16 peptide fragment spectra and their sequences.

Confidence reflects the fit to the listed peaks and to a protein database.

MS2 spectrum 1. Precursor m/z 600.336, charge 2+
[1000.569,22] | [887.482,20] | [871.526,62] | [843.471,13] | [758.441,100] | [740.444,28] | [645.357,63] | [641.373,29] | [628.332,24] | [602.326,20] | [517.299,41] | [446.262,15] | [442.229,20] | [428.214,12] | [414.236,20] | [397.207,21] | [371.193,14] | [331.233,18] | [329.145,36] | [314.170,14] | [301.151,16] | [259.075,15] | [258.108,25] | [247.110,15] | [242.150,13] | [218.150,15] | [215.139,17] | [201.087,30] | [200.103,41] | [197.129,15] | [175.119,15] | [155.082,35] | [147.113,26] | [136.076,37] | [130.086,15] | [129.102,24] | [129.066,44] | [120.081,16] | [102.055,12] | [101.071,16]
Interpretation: AGAELLQADLAK, probability 99%
PTMs: none; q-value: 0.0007; Residues whose order the peaks leave open: A1-G2
Identified fragments: y1 +K at 147.113; y2 +A at 218.150; y3 +L at 331.233; y4 +D at 446.262; y5 +A at 517.299; y6 +Q at 645.357; y7 +L at 758.441; y8 +L at 871.526; y9 +E at 1000.569; b2 +AG at 129.066; b3 +A at 200.103; b4 +E at 329.145; b5 +L at 442.229; y1-H2O at 129.102; y1-NH3 at 130.086; y6-NH3 at 628.332; a2 at 101.071; a4 at 301.151; a5 at 414.236; internal AE at 201.087; internal LQ at 242.150; internal GAE at 258.108; internal AEL at 314.170; internal GAEL at 371.193; internal LQAD at 428.214; E immonium at 102.055

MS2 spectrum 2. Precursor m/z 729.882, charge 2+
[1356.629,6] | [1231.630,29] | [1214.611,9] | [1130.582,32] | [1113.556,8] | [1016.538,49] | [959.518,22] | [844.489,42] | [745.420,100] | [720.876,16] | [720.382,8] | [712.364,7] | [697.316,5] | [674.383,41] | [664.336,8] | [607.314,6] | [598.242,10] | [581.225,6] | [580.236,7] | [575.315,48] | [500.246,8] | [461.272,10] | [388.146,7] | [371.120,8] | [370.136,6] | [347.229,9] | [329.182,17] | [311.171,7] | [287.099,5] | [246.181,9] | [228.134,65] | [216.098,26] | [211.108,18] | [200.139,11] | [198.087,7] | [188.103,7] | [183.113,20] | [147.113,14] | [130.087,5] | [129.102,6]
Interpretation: LNTNGDVAVNNTVK, probability 99%
PTMs: none; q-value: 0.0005; Residues whose order the peaks leave open: L1-N2
Identified fragments: y1 +K at 147.113; y2 +V at 246.181; y3 +T at 347.229; y4 +N at 461.272; y5 +N at 575.315; y6 +V at 674.383; y7 +A at 745.420; y8 +V at 844.489; y9 +D at 959.518; y10 +G at 1016.538; y11 +N at 1130.582; y12 +T at 1231.630; b2 +LN at 228.134; b3 +T at 329.182; b5 +NG at 500.246; y1-H2O at 129.102; y1-NH3 at 130.087; y11-NH3 at 1113.556; y12-NH3 at 1214.611; y12-H2O++ at 607.314; y13-H2O++ at 664.336; b2-NH3 at 211.108; b3-H2O at 311.171; b6-NH3 at 598.242; b7-NH3 at 697.316; a2 at 200.139; parent-H2O++ at 720.876; internal NT-CO at 188.103; internal NT-H2O at 198.087; internal NT at 216.098; internal NGD at 287.099; internal TNGD at 388.146

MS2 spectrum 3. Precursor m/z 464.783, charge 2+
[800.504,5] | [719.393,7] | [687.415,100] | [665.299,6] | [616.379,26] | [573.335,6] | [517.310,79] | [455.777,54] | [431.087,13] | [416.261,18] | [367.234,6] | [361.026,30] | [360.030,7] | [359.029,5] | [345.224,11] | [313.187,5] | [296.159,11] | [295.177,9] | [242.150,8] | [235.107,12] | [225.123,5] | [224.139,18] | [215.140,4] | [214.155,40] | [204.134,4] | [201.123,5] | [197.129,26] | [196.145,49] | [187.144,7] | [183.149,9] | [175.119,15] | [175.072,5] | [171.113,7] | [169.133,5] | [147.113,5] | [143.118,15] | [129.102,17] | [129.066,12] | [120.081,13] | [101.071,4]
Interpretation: QIAVTAGLR, probability 99%
PTMs: none; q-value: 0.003; Residues whose order the peaks leave open: G7-L8
Identified fragments: y1 +R at 175.119; y3 +GL at 345.224; y4 +A at 416.261; y5 +T at 517.310; y6 +V at 616.379; y7 +A at 687.415; y8 +I at 800.504; b2 +QI at 242.150; b3 +A at 313.187; b2-H2O at 224.139; b2-NH3 at 225.123; b3-H2O at 295.177; b3-NH3 at 296.159; a1 at 101.071; a2 at 214.155; parent-H2O++ at 455.777; internal AG at 129.066; internal AV-CO at 143.118; internal AV at 171.113; internal VT at 201.123

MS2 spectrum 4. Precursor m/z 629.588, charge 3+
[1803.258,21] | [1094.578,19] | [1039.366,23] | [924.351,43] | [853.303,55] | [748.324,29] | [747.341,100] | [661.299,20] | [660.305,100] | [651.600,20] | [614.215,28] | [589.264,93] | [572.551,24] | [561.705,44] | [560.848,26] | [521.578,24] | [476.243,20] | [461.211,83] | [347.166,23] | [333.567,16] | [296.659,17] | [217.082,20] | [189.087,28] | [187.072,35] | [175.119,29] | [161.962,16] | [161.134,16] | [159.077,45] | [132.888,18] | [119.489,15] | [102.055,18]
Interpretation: GEGGEHGDGGADTSAQNGDR, probability 99%
PTMs: none; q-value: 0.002; Residues whose order the peaks leave open: G1-E2, G3-G10, G18-D19
Identified fragments: y1 +R at 175.119; y3 +GD at 347.166; y4 +N at 461.211; y5 +Q at 589.264; y6 +A at 660.305; y7 +S at 747.341; b2 +GE at 187.072; b10 at 853.303; b11 +A at 924.351; b12 +D at 1039.366; b13-H2O++ at 561.705; a2 at 159.077; internal TS at 189.087; internal DT at 217.082; E immonium at 102.055

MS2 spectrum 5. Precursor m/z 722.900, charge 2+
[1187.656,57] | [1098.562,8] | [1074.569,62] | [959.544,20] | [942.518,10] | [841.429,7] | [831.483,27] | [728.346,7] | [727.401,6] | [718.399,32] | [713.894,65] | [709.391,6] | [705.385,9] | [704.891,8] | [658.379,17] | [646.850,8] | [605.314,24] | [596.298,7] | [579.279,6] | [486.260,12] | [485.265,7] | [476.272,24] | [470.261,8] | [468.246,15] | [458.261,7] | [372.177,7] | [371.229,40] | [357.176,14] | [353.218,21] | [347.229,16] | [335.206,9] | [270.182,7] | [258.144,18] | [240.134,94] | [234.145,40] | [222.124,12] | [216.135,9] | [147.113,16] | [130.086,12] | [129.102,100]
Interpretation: EKIDQLLEELSK, probability 99%
PTMs: none; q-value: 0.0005; Residues whose order the peaks leave open: none
Identified fragments: y1 +K at 147.113; y2 +S at 234.145; y3 +L at 347.229; y4 +E at 476.272; y5 +E at 605.314; y6 +L at 718.399; y7 +L at 831.483; y8 +Q at 959.544; y9 +D at 1074.569; y10 +I at 1187.656; y11++ +K at 658.379; b2 +EK at 258.144; b3 +I at 371.229; b4 +D at 486.260; b6 +QL at 727.401; b8++ +LE at 485.265; b9 +E at 1098.562; y1-H2O at 129.102; y1-NH3 at 130.086; y2-H2O at 216.135; y4-H2O at 458.261; y8-NH3 at 942.518; b2-H2O at 240.134; b3-H2O at 353.218; b4-H2O at 468.246; b6-H2O at 709.391; parent-H2O++ at 713.894; internal IDQ at 357.176; internal LEE at 372.177; internal IDQL at 470.261

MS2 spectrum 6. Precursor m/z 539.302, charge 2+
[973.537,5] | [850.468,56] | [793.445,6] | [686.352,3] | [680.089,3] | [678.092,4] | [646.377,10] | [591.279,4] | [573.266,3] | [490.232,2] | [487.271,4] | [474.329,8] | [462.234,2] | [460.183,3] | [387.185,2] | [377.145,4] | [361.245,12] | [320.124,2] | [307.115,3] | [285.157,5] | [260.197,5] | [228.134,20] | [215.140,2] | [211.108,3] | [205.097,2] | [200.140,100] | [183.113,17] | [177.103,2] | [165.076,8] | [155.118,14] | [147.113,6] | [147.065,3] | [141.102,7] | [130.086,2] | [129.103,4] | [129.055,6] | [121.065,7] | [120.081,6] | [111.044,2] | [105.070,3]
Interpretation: NIGFGDITLK, probability 99%
PTMs: none; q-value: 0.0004; Residues whose order the peaks leave open: N1-I2, G5-D6
Identified fragments: y1 +K at 147.113; y2 +L at 260.197; y3 +T at 361.245; y4 +I at 474.329; y6 +GD at 646.377; y7 +F at 793.445; y8 +G at 850.468; b2 +NI at 228.134; b3 +G at 285.157; y1-H2O at 129.103; y1-NH3 at 130.086; b2-NH3 at 211.108; a2 at 200.140; internal GF-CO at 177.103; internal GF at 205.097; internal IT at 215.140; internal FGD at 320.124; internal GFGD at 377.145; internal GDIT at 387.185; F immonium at 120.081

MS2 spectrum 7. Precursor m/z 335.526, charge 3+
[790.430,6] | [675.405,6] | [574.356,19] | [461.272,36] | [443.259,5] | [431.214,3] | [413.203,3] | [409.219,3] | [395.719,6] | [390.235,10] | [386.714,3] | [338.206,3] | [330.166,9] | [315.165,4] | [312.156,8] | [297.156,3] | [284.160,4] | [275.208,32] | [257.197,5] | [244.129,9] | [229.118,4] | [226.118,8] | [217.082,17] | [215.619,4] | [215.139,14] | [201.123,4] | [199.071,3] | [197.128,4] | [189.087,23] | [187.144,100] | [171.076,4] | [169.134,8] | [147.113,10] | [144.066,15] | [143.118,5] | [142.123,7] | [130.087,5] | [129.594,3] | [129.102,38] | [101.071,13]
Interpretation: TIDTIADKK, probability 99%
PTMs: none; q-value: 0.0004; Residues whose order the peaks leave open: T1-I2
Identified fragments: y1 +K at 147.113; y2 +K at 275.208; y3 +D at 390.235; y4 +A at 461.272; y5 +I at 574.356; y6 +T at 675.405; y6++ at 338.206; y7 +D at 790.430; y7++ at 395.719; b2 +TI at 215.139; b3 +D at 330.166; b4 +T at 431.214; y1-H2O at 129.102; y1-NH3 at 130.087; y2-H2O at 257.197; y2-NH3++ at 129.594; y4-H2O at 443.259; y7-H2O++ at 386.714; b2-H2O at 197.128; b3-H2O at 312.156; b4-H2O at 413.203; a2 at 187.144; internal DT-CO at 189.087; internal DT-H2O at 199.071; internal ID-CO at 201.123; internal DT at 217.082; internal ID at 229.118; internal DK at 244.129; internal ADK at 315.165

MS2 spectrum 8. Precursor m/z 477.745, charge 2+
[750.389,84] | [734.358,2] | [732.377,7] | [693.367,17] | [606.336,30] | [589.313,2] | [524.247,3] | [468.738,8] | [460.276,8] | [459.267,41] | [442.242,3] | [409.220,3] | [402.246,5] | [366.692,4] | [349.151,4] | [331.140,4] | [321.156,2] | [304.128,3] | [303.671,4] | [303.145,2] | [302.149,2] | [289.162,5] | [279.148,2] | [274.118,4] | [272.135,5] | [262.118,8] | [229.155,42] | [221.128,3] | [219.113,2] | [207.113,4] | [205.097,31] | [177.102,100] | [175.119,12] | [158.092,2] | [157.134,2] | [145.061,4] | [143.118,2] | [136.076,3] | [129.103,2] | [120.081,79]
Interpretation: GFGSFGLNR, probability 99%
PTMs: none; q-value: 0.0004; Residues whose order the peaks leave open: G1-F2
Identified fragments: y1 +R at 175.119; y2 +N at 289.162; y3 +L at 402.246; y4 +G at 459.267; y5 +F at 606.336; y5++ at 303.671; y6 +S at 693.367; y7 +G at 750.389; b2 +GF at 205.097; b3 +G at 262.118; b4 +S at 349.151; y1-NH3 at 158.092; y2-NH3 at 272.135; y4-NH3 at 442.242; y5-NH3 at 589.313; y7-H2O at 732.377; y7-H2O++ at 366.692; b4-H2O at 331.140; a2 at 177.102; a4 at 321.156; parent-H2O++ at 468.738; internal GS at 145.061; F immonium at 120.081

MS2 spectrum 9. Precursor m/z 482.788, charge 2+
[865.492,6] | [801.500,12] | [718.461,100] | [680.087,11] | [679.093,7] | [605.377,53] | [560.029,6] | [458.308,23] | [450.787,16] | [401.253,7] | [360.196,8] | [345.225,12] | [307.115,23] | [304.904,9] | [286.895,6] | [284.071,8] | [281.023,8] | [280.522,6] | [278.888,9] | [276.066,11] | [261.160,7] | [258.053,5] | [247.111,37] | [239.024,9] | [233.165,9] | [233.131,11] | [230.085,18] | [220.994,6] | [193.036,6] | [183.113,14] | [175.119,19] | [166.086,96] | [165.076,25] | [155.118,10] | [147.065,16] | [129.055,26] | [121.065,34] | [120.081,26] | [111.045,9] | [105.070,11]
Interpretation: VM[Oxidation]LFLAVR, probability 99%
PTMs: oxidation on M2; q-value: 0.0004; Residues whose order the peaks leave open: A6-V7
Identified fragments: y1 +R at 175.119; y3 +AV at 345.225; y4 +L at 458.308; y5 +F at 605.377; y6 +L at 718.461; y7 +M[Oxidation] at 865.492; b2 +VM[Oxidation] at 247.111; b3 +L at 360.196; y7-CH4SO at 801.500; b2-CH4SO at 183.113; parent-CH4SO++ at 450.787; F immonium at 120.081

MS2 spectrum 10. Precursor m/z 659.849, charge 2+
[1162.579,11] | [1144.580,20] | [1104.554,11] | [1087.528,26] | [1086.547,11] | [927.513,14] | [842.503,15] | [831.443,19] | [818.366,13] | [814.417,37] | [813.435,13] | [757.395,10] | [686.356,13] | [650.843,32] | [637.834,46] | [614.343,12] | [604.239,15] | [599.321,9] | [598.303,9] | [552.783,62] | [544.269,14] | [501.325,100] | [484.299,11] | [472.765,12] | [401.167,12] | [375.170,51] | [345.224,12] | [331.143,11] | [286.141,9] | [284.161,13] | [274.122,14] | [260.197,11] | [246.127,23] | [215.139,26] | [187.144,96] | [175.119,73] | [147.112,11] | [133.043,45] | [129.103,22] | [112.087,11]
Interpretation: TIC[Carbamidomethyl]LGASDGLRR, probability 90%
PTMs: carbamidomethylation on C3; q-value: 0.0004; Residues whose order the peaks leave open: T1-I2, G5-D8, G9-R11
Identified fragments: y1 +R at 175.119; y4 +GLR at 501.325; y8 at 831.443; y9++ +L at 472.765; y10 +C[Carbamidomethyl] at 1104.554; y10++ at 552.783; b2 +TI at 215.139; b3 +C[Carbamidomethyl] at 375.170; b8 at 818.366; b11 +GLR at 1144.580; y4-NH3 at 484.299; y5-NH3 at 599.321; y6-NH3 at 686.356; y7-NH3 at 757.395; y8-H2O at 813.435; y8-NH3 at 814.417; y10-H2O at 1086.547; y10-NH3 at 1087.528; y10-NH3++ at 544.269; b6-H2O at 598.303; a2 at 187.144; parent-H2O++ at 650.843; internal IC[Carbamidomethyl]-CO at 246.127; internal IC[Carbamidomethyl] at 274.122; internal DGL at 286.141; internal C[Carbamidomethyl]LG at 331.143; R-NH3 immonium at 112.087; C(cam) immonium at 133.043

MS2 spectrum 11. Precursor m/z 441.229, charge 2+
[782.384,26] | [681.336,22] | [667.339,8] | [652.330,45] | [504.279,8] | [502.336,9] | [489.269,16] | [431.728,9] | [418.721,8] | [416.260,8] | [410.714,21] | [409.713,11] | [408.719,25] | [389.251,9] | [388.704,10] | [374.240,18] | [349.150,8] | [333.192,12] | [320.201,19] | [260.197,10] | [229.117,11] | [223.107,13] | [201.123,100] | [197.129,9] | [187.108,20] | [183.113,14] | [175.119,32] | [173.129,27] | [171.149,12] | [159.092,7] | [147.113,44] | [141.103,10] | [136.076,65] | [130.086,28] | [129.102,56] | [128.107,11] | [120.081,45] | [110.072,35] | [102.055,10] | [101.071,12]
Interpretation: VTGYQWK, probability 95%
PTMs: none; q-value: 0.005; Residues whose order the peaks leave open: G3-Q5
Identified fragments: y1 +K at 147.113; y2 +W at 333.192; y5 +GYQ at 681.336; y6 +T at 782.384; b2 +VT at 201.123; y1-H2O at 129.102; y1-NH3 at 130.086; b2-H2O at 183.113; a2 at 173.129; internal GYQ at 349.150; Q immonium at 101.071; Y immonium at 136.076; W immonium at 159.092

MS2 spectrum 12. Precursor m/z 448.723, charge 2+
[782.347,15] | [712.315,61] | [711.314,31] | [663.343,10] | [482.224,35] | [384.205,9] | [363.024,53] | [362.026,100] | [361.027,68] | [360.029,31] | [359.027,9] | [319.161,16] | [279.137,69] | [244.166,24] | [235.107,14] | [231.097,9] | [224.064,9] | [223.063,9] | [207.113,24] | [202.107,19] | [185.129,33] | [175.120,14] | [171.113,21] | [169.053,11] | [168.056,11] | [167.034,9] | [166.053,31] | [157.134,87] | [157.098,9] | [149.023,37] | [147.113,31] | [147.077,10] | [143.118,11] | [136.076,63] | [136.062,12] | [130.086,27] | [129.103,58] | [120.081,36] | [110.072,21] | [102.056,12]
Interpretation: ALTEYGDK, probability 98%
PTMs: none; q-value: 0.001; Residues whose order the peaks leave open: A1-L2, T3-E4, G6-D7
Identified fragments: y1 +K at 147.113; y3 +GD at 319.161; y4 +Y at 482.224; y6 +TE at 712.315; b2 +AL at 185.129; y1-H2O at 129.103; y1-NH3 at 130.086; a2 at 157.134; E immonium at 102.056; Y immonium at 136.076

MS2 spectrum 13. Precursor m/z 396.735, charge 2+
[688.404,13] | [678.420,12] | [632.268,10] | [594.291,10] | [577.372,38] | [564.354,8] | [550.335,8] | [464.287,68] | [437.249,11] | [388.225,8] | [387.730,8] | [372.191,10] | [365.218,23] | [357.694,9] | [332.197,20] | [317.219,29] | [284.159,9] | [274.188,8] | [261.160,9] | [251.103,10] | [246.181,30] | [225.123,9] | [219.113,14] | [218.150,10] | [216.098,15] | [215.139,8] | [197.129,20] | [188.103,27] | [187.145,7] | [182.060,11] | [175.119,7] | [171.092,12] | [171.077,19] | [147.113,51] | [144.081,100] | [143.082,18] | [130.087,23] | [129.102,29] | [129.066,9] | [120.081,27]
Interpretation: NTLFAVK, probability 99%
PTMs: none; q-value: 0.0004; Residues whose order the peaks leave open: none
Identified fragments: y1 +K at 147.113; y2 +V at 246.181; y3 +A at 317.219; y4 +F at 464.287; y5 +L at 577.372; y6 +T at 678.420; b2 +NT at 216.098; y1-H2O at 129.102; y1-NH3 at 130.087; a2 at 188.103; parent-H2O++ at 387.730; parent-NH3++ at 388.225; internal TL-CO at 187.145; internal TL-H2O at 197.129; internal TL at 215.139; internal FA at 219.113; internal LF at 261.160; internal LFA at 332.197; F immonium at 120.081

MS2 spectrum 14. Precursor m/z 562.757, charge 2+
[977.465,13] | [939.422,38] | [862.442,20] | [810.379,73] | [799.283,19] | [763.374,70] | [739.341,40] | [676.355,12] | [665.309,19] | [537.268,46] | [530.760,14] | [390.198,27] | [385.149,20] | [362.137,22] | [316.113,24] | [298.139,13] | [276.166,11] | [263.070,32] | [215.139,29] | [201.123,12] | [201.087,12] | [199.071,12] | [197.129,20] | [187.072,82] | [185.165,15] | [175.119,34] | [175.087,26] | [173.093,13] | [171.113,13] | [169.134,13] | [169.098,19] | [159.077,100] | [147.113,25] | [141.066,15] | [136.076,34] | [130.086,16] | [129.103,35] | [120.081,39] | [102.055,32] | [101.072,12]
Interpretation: M[Oxidation]DVSDWVTR, probability 99%
PTMs: oxidation on M1; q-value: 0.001; Residues whose order the peaks leave open: S4-V7
Identified fragments: y1 +R at 175.119; y2 +T at 276.166; y6 at 763.374; y7 +V at 862.442; y8 +D at 977.465; b2 +M[Oxidation]D at 263.070; b3 +V at 362.137; b2-CH4SO at 199.071; b3-CH4SO at 298.139; parent-CH4SO++ at 530.760

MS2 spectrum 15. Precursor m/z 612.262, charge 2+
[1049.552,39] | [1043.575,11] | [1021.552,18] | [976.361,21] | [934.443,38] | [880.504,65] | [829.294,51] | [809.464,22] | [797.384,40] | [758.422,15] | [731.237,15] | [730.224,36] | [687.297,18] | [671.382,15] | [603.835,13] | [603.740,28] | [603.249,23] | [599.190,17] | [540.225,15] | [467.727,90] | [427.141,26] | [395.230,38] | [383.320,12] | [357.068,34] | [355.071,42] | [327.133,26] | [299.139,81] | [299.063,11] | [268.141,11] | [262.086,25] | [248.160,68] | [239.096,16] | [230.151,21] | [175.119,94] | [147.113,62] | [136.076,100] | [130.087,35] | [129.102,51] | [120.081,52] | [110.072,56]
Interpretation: C[Carbamidomethyl]EHGDMVFTK, probability 99%
PTMs: carbamidomethylation on C1; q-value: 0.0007; Residues whose order the peaks leave open: C1-E2, G4-D5
Identified fragments: y1 +K at 147.113; y2 +T at 248.160; y3 +F at 395.230; y7 at 797.384; y8 +H at 934.443; y8++ at 467.727; b3 +C[Carbamidomethyl]EH at 427.141; b5 +GD at 599.190; b6 +M at 730.224; b7 +V at 829.294; b8 +F at 976.361; y1-H2O at 129.102; y1-NH3 at 130.087; y2-H2O at 230.151; a2 at 262.086; parent-H2O++ at 603.249; parent-NH3++ at 603.740; H immonium at 110.072; F immonium at 120.081

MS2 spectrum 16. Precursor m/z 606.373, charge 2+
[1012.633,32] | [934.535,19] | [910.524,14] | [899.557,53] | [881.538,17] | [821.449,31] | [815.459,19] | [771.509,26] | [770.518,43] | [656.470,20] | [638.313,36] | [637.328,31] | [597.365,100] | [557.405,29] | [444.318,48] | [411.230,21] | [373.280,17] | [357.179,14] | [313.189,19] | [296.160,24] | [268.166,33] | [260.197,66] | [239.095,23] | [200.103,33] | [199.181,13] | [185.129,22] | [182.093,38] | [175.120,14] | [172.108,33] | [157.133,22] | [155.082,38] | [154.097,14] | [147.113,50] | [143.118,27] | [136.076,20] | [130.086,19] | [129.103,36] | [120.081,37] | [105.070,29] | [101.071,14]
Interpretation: QAIENVIAILK, probability 99%
PTMs: none; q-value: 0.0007; Residues whose order the peaks leave open: Q1-A2
Identified fragments: y1 +K at 147.113; y2 +L at 260.197; y3 +I at 373.280; y4 +A at 444.318; y5 +I at 557.405; y6 +V at 656.470; y7 +N at 770.518; y8 +E at 899.557; y9 +I at 1012.633; b2 +QA at 200.103; b3 +I at 313.189; y1-H2O at 129.103; y1-NH3 at 130.086; y8-H2O at 881.538; b2-H2O at 182.093; b3-NH3 at 296.160; b6-H2O at 637.328; b6-NH3 at 638.313; b8-H2O at 821.449; b9-H2O at 934.535; a1 at 101.071; a2 at 172.108; parent-H2O++ at 597.365; internal AI-CO at 157.133; internal AI at 185.129; internal IEN at 357.179

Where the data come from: Species in the dataset: Homo sapiens and Burkholderia thailandensis. Proteins were subjected to digestion with trypsin. Spectra from Q Exactive.